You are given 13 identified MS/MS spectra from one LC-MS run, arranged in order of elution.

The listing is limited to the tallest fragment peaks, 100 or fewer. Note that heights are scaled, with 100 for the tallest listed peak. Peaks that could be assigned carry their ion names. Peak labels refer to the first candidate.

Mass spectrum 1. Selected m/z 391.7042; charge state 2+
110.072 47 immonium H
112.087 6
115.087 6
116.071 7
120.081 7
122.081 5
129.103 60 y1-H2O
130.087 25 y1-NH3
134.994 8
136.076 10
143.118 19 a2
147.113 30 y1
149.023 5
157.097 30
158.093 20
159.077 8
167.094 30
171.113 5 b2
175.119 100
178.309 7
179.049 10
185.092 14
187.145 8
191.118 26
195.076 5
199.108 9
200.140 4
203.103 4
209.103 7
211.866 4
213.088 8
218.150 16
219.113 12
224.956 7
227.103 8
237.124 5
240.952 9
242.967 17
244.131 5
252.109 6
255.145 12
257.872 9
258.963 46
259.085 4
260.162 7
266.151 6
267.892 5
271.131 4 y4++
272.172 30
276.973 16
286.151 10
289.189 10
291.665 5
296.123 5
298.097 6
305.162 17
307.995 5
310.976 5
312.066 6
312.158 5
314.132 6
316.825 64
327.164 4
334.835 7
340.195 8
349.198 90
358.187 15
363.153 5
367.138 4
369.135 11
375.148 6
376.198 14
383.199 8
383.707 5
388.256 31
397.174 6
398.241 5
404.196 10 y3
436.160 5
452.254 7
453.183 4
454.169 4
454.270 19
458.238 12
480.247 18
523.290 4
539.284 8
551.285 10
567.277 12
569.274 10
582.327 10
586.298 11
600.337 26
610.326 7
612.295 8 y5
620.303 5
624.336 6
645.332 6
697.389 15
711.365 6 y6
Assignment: AVAHC[Carbamidomethyl]PK
ID confidence: probable
Other contenders: none found

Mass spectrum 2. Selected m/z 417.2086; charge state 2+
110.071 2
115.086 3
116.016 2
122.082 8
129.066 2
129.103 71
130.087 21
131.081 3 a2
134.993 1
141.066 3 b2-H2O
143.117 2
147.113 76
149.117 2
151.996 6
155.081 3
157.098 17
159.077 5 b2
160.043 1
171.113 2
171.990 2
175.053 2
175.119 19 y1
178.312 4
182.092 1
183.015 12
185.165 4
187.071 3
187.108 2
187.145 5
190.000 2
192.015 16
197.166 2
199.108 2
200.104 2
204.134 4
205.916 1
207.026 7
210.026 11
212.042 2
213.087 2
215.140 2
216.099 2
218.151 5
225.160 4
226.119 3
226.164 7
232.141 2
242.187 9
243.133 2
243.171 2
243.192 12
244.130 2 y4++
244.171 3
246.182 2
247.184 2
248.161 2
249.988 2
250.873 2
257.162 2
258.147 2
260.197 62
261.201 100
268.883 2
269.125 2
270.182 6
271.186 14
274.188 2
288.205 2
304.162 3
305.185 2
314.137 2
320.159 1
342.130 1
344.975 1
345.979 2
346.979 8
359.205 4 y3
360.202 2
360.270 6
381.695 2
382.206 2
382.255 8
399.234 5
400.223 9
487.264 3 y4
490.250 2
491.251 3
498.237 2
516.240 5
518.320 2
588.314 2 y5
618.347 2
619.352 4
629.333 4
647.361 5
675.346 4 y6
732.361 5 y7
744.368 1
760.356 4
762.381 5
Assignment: TGSTQSPR
ID confidence: probable
Other contenders: none found

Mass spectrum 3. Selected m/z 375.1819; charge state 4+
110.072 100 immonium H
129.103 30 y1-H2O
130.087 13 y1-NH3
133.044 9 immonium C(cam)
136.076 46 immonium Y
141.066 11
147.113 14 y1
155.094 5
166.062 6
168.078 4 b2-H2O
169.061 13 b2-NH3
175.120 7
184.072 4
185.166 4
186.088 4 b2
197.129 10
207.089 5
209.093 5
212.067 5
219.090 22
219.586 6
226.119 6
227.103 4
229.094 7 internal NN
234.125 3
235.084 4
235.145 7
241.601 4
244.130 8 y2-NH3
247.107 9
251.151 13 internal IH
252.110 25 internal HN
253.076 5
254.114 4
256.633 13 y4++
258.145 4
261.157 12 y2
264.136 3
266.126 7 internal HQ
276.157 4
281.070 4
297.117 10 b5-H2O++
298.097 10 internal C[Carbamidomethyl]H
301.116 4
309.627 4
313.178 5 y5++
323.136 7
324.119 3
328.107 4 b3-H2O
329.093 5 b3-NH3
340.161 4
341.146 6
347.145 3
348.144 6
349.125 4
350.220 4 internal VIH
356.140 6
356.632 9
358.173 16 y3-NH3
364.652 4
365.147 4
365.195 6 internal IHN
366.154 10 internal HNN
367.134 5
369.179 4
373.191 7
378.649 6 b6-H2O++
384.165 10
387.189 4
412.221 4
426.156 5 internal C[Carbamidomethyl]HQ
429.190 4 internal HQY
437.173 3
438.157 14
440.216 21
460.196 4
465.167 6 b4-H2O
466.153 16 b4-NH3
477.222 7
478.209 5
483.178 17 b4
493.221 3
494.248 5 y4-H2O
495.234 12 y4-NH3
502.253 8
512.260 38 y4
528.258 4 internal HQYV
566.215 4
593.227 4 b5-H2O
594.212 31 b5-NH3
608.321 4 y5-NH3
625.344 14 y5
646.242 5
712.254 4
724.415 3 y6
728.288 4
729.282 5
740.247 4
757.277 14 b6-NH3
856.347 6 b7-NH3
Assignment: QGC[Carbamidomethyl]HQYVIHNNK
ID confidence: confident
Other contenders: none found

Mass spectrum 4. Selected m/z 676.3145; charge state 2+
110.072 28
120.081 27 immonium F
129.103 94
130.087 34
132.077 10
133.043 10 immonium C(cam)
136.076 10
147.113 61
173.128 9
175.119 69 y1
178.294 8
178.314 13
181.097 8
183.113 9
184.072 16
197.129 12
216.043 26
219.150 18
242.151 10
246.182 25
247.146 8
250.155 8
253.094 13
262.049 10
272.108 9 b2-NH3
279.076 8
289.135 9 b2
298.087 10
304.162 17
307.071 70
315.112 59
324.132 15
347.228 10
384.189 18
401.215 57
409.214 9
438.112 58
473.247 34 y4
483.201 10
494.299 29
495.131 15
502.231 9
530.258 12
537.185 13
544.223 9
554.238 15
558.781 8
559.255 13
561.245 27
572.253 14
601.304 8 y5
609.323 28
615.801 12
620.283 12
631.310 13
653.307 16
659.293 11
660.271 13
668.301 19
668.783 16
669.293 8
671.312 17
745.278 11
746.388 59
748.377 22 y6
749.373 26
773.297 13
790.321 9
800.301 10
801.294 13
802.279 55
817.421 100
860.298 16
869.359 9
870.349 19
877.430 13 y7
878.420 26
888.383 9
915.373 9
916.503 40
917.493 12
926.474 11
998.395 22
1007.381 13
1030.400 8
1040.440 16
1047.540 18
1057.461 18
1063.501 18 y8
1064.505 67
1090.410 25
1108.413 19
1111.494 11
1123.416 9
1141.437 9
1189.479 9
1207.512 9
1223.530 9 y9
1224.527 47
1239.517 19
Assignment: KC[Carbamidomethyl]WEFQPSNR
ID confidence: probable
Other contenders: none found

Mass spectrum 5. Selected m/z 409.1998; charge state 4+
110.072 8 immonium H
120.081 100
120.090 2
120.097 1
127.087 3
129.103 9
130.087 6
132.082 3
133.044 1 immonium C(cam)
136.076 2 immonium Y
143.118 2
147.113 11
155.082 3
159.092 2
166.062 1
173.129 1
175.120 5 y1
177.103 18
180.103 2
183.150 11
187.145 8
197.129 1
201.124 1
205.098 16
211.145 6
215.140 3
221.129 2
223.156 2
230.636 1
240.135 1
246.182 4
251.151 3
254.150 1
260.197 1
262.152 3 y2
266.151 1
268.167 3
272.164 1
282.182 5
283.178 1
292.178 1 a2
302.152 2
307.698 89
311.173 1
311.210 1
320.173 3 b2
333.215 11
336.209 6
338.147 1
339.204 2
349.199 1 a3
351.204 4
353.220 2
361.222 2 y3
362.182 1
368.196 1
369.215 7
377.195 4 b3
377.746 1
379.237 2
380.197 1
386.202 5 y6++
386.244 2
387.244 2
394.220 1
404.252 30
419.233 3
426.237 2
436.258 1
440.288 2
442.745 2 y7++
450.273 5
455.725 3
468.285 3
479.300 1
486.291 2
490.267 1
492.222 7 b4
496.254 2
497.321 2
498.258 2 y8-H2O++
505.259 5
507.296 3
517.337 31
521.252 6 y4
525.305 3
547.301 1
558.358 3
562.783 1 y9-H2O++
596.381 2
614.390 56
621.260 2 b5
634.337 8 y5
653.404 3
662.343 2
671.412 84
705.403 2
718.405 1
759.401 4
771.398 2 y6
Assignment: RYGDEELHLC[Carbamidomethyl]VSR
ID confidence: probable
Other contenders: none found

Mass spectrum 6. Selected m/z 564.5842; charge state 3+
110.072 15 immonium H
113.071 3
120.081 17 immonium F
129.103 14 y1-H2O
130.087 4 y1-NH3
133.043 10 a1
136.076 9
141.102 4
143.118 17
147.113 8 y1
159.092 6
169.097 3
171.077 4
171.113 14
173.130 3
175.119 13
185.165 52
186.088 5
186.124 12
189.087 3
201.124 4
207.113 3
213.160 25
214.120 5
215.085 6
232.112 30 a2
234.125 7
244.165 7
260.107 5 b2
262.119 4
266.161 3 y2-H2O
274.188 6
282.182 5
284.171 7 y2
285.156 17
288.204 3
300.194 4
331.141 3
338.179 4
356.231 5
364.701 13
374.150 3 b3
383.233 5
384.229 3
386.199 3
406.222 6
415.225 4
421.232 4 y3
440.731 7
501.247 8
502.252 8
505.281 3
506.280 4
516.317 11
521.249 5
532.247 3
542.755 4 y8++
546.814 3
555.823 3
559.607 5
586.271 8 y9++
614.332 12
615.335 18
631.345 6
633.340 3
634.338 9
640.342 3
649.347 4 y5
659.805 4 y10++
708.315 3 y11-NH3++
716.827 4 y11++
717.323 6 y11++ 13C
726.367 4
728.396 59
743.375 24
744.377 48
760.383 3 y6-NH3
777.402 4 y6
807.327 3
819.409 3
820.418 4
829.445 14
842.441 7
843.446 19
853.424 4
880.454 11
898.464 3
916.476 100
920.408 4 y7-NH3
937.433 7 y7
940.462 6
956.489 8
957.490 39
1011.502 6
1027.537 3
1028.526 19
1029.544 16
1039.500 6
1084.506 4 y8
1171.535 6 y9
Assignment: C[Carbamidomethyl]VNFSFC[Carbamidomethyl]QDLHHK
ID confidence: confident
Other contenders: none found
Looks chimeric with: VANVELYYR [z=2] - 171.113 b2 | 175.119 y1 | 285.156 b3 | 501.247 y3 | 614.332 y4 | 743.375 y5 | 842.441 y6 | 956.489 y7

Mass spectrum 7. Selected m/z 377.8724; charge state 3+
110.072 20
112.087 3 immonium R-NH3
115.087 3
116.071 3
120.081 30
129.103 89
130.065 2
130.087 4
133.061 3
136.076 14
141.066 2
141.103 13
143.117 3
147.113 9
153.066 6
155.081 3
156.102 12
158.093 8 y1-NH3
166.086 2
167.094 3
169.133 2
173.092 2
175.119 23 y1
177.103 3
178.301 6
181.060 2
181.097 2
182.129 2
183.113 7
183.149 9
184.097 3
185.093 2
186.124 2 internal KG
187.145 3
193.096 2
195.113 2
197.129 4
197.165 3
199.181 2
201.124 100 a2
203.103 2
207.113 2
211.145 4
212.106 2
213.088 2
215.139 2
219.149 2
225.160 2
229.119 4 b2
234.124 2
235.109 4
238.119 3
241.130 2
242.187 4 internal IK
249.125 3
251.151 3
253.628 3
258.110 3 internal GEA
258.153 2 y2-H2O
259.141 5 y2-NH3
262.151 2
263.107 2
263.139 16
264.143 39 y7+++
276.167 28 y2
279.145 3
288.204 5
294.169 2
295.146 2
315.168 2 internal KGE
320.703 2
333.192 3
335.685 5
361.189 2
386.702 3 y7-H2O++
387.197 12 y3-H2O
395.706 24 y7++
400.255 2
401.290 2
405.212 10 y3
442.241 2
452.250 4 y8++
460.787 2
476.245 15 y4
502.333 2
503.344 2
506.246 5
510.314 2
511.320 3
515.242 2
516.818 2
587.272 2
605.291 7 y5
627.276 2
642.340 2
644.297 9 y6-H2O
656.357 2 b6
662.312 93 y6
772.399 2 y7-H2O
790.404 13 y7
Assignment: DIIKGEAETR
ID confidence: confident
Other contenders: none found

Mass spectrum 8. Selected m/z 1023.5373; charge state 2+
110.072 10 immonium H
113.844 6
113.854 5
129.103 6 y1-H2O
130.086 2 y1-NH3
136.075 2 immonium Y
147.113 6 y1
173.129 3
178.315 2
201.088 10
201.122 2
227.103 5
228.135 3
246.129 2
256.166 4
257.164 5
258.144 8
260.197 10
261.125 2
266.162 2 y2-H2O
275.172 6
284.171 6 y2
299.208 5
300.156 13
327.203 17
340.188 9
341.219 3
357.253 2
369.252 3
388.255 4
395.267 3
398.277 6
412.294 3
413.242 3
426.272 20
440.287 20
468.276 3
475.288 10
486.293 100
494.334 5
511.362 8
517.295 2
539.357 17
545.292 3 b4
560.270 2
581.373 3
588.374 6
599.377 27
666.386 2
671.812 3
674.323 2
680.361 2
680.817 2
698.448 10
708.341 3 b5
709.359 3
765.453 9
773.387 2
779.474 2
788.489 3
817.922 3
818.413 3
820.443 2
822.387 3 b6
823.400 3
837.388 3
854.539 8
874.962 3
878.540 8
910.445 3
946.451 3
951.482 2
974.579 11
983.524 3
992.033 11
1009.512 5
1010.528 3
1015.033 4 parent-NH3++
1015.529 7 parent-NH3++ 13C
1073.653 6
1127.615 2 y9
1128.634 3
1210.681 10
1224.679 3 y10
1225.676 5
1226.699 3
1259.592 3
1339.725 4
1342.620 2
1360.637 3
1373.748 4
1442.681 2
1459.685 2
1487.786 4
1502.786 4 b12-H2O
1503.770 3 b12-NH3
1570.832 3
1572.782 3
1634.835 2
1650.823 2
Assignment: LFFHYNPKLC[Carbamidomethyl]LSEIHK
ID confidence: probable
Other contenders: none found

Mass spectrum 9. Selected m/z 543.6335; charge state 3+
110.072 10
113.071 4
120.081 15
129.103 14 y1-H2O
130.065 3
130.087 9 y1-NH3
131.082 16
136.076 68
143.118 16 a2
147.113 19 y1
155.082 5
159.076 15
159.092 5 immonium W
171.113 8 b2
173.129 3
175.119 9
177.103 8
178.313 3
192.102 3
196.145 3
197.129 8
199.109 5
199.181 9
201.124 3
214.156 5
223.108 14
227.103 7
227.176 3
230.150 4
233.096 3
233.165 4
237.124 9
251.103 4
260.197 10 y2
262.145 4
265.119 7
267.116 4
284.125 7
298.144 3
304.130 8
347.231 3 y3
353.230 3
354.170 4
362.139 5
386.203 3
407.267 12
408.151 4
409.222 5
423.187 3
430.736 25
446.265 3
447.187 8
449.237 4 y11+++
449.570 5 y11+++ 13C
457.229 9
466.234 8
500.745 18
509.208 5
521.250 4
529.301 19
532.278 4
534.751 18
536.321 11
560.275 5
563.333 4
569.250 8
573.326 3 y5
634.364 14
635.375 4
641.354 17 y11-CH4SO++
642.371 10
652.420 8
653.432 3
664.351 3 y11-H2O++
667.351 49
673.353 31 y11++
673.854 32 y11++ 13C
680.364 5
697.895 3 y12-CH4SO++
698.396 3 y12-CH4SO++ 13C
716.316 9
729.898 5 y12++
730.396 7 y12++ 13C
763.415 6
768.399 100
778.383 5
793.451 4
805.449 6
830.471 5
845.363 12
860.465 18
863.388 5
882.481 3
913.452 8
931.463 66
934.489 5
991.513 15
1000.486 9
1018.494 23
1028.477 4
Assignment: GLLPVRWM[Oxidation]SPESLK
ID confidence: probable
Other contenders: none found

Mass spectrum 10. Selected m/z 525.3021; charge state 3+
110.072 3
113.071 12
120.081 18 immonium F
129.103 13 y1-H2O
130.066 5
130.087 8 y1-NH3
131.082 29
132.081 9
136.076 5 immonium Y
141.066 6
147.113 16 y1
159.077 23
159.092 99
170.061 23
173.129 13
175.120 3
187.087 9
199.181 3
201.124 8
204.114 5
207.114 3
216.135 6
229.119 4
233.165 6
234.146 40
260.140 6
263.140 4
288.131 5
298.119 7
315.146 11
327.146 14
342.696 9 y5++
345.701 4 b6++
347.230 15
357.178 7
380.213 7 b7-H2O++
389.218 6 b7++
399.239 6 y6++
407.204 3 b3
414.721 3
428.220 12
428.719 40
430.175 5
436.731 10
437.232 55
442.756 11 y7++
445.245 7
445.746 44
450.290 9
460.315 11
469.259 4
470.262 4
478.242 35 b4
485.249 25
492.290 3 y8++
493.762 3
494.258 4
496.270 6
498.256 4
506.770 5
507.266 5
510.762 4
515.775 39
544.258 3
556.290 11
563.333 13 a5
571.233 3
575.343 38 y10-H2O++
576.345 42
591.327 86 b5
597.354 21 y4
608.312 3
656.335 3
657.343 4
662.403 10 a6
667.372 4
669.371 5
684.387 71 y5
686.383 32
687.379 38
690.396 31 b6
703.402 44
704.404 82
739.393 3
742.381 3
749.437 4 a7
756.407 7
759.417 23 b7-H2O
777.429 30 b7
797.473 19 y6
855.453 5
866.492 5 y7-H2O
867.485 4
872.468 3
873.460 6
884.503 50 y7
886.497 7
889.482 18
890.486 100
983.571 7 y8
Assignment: RSYALVSLSFFRK
ID confidence: confident
Other contenders: none found

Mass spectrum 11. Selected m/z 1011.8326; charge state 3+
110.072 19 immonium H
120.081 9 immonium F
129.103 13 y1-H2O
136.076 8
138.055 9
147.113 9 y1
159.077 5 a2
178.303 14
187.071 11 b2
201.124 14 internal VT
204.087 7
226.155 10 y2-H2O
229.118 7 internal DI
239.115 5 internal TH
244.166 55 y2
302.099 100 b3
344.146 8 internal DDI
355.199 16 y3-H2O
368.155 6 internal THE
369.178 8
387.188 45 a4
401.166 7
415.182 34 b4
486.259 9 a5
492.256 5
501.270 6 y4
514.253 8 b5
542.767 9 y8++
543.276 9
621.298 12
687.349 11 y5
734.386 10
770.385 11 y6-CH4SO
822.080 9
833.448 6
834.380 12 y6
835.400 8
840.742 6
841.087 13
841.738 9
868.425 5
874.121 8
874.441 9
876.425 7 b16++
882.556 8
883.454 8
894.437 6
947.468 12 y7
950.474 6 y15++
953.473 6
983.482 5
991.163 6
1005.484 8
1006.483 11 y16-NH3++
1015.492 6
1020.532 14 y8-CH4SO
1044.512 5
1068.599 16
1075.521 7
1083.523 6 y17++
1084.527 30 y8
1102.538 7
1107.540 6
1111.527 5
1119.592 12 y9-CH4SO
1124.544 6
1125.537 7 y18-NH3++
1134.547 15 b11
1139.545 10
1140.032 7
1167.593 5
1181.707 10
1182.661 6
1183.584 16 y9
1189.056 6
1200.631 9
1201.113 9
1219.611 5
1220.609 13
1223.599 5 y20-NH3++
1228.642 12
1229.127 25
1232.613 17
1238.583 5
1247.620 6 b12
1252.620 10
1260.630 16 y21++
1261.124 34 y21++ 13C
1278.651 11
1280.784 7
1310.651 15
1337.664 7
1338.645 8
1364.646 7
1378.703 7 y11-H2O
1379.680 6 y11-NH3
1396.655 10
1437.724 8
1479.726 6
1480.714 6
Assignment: ADDIVGPVTHEIFENNVVHLM[Oxidation]WQEPK
ID confidence: confident
Other contenders: none found

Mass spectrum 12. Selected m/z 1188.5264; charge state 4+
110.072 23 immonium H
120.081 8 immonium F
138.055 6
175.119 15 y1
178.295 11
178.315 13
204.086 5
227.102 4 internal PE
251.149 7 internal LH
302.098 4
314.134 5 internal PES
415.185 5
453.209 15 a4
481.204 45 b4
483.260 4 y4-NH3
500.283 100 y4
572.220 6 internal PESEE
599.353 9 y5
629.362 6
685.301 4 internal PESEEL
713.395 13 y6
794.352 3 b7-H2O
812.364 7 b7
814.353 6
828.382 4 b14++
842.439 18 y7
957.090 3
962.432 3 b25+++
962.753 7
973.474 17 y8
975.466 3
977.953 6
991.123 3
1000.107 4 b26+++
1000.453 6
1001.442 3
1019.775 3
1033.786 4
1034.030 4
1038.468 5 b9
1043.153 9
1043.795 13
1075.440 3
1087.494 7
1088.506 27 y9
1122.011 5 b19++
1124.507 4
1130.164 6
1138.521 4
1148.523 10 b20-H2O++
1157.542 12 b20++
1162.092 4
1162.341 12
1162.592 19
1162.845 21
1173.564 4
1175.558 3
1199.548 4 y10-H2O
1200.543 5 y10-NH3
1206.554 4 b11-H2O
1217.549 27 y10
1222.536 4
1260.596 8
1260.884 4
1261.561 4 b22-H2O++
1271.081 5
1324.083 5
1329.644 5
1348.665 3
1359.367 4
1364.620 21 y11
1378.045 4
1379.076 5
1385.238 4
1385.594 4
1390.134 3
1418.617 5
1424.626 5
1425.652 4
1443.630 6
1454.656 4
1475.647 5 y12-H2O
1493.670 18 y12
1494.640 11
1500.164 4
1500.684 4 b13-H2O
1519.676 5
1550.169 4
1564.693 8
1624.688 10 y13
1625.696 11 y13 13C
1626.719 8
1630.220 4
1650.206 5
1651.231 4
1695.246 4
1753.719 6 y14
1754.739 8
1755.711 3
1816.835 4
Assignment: DDLHPSFPEVSFFHSEENKAPESEELEMEFEDMENVPLDR
ID confidence: probable
Other contenders: none found

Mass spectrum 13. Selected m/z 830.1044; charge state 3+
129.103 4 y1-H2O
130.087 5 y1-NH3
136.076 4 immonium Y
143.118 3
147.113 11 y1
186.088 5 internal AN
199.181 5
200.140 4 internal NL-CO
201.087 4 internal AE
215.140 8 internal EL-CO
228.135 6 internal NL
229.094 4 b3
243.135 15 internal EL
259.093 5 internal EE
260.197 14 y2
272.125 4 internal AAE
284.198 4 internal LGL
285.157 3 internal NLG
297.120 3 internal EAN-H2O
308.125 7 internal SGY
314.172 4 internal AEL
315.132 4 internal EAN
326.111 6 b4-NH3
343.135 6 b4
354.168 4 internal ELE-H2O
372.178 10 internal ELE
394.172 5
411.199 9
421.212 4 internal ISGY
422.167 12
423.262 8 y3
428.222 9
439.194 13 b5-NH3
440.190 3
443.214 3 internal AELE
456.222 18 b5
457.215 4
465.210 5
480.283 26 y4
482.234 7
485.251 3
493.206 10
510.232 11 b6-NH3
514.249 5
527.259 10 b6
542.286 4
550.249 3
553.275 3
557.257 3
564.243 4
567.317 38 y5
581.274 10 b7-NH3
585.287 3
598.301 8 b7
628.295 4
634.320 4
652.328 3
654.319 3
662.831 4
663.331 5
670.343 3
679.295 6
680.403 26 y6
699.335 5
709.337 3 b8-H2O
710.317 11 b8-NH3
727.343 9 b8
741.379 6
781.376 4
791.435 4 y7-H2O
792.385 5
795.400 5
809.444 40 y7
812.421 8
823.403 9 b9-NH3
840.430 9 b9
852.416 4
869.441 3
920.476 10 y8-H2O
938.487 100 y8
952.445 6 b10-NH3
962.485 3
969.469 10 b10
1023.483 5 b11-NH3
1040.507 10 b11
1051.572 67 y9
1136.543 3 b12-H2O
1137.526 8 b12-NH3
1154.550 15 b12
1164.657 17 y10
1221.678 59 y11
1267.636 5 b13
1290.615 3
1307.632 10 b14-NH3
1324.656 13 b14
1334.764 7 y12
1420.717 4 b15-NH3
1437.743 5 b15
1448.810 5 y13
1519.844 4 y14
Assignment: GGNNLAAELEANLGLIEEISGYLK
ID confidence: confident
Other contenders: none found

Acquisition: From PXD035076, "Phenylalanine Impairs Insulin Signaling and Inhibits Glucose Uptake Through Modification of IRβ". Sample from Homo sapiens. The study asks whether phenylalanine impairs insulin signalling by modifying the insulin receptor. FLAG-tagged insulin receptor was expressed in HepG2 cells grown without or with methyl-phenylalanine, immunoprecipitated and analysed by LC-MS/MS to detect phenylalanylation of lysine 1057/1079 of the receptor beta chain. Sample details: strain: HepG2; material: cells; genotype: ectopic expression of FLAG-tagged insulin receptor; extract: anti-FLAG immunoprecipitation of insulin receptor, on-bead trypsin digest. Digestion enzyme: trypsin. Recorded with HCD fragmentation (instrument: Orbitrap Fusion Lumos).